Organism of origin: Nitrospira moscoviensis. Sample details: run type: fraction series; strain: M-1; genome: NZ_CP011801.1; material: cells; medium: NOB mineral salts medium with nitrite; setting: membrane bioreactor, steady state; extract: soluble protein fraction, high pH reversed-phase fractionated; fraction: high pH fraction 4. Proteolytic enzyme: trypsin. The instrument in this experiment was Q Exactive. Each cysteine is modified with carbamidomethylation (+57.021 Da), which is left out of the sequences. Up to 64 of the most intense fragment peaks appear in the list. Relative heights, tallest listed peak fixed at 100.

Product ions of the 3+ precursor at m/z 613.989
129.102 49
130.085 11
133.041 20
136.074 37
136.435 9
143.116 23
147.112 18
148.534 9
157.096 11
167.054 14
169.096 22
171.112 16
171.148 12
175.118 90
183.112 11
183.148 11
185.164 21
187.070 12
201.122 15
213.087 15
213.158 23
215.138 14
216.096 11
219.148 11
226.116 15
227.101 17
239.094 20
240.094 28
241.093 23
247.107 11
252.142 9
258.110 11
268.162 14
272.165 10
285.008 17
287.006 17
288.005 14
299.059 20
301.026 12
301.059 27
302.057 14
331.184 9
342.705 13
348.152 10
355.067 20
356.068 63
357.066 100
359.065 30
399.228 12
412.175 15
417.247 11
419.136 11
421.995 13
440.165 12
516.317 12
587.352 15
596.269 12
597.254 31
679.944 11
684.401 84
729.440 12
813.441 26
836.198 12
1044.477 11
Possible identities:
1) IVCTIGPASQEPAVLER: 90%
Elemental formula: C79H134N22O26S
Calculated monoisotopic mass: 1838.9560 Da
Protein: Pyruvate kinase (pyk, A0A0K2GJ54)
Protein positions: 20-36
Fragment ions: 133.041 immonium C(cam); 175.118 y1+; 185.164 a2+; 213.158 b2+; 226.116 internal GPA; 342.705 y6++; 399.228 y3-H2O+; 417.247 y3+; 516.317 y4+; 587.352 y5+; 684.401 y6+; 813.441 y7+